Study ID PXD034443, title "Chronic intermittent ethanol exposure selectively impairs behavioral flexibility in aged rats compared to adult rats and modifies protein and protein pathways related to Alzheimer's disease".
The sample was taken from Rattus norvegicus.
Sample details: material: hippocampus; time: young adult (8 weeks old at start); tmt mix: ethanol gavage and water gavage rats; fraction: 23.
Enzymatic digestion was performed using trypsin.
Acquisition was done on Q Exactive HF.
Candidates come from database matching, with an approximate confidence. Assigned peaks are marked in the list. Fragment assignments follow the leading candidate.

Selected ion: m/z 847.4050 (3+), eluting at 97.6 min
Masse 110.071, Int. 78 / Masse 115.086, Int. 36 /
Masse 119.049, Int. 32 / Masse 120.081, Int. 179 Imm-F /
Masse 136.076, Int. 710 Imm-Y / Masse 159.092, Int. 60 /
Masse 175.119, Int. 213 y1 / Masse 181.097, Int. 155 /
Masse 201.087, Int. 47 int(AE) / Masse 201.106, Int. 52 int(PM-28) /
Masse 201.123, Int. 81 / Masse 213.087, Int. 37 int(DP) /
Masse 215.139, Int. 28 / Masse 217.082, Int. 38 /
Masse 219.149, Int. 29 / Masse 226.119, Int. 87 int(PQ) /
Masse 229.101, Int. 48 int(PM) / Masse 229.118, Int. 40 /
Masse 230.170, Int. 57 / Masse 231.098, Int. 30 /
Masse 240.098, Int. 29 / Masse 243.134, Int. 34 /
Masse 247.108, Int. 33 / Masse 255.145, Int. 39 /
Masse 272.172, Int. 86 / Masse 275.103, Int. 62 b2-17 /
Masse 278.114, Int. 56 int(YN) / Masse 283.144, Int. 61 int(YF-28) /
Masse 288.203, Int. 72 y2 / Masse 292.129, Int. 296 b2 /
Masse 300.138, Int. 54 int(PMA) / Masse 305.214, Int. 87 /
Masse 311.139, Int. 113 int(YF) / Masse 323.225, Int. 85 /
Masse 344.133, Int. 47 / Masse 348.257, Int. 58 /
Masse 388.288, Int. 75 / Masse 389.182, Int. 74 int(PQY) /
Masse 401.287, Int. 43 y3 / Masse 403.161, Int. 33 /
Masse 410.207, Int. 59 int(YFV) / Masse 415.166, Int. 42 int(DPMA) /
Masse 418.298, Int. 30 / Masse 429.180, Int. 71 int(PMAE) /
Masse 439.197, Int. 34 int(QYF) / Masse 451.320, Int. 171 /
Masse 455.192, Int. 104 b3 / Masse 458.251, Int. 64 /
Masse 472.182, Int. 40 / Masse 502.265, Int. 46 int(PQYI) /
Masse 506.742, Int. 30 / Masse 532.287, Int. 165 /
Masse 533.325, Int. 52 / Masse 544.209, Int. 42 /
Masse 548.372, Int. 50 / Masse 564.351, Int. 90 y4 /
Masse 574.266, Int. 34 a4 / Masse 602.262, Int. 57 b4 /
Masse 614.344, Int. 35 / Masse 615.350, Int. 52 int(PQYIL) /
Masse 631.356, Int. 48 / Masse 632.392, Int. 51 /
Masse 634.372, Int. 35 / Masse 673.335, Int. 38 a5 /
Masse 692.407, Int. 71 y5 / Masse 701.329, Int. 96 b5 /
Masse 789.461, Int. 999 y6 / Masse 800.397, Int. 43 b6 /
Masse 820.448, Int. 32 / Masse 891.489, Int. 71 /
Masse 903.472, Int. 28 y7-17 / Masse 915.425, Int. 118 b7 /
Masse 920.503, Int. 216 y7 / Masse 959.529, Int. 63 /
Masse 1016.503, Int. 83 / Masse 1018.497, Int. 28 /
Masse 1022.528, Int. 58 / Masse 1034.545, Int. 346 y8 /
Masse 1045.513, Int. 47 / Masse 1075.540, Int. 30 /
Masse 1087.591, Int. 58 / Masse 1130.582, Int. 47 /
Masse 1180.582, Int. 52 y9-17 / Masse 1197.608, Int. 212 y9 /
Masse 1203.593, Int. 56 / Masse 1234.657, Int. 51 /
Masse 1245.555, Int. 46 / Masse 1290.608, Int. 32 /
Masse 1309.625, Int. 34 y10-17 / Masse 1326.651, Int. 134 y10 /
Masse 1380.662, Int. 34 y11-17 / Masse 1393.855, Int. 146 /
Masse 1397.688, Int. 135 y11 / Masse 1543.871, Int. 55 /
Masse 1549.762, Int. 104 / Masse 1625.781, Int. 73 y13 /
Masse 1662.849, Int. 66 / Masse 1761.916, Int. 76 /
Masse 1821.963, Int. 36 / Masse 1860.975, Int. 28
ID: YQYFVVDPMAEYNMPQYILR
Confidence: 0.99
Not ruled out: n/a
Modified residues: none
Monoisotopic mass: 2539.1916 Da
Mass error: +0.6 ppm
Bond coverage: 17 of 19
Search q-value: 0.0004
Residues whose order the peaks leave open: Y1-Q2, P8-M9